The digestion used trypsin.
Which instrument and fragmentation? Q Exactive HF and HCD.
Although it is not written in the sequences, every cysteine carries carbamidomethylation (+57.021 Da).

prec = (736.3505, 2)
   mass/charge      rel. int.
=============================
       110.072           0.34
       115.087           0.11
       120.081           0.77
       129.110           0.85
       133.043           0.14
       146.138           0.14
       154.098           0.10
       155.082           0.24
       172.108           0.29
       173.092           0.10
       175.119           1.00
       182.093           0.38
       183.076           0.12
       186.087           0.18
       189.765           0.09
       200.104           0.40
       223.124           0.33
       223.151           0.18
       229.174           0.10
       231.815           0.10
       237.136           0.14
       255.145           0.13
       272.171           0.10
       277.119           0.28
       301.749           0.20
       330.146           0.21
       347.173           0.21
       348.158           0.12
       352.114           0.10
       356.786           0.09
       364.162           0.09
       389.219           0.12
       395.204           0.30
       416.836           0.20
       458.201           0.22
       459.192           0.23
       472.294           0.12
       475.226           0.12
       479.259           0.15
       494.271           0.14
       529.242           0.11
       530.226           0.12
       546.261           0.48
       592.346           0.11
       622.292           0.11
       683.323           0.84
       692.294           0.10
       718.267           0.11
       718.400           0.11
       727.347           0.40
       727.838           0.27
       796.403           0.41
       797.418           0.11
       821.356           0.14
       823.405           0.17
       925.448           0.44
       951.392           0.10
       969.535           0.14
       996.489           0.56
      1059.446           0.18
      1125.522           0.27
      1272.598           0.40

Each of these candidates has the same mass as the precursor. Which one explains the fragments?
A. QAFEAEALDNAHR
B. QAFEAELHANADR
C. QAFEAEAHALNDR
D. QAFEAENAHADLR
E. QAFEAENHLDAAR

The answer is B, QAFEAELHANADR.

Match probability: 0.99
Peak identities: y1 (175.119); y6 (683.323); immonium F (120.081); y9 (996.489); y5 (546.261); y8 (925.448); y7 (796.403); prec-H2O^2 (727.347); y11 (1272.598); b2 (200.104); b2-H2O (182.093); immonium H (110.072); a2 (172.108); int(FE) (277.119); prec-NH3^2 (727.838); y10 (1125.522); b4-NH3 (459.192); b4-H2O (458.201); b3-NH3 (330.146); b3 (347.173); int(AN) (186.087); y4 (475.226); b2-NH3 (183.076); int(AFE) (348.158); b5-NH3 (530.226); b5-H2O (529.242)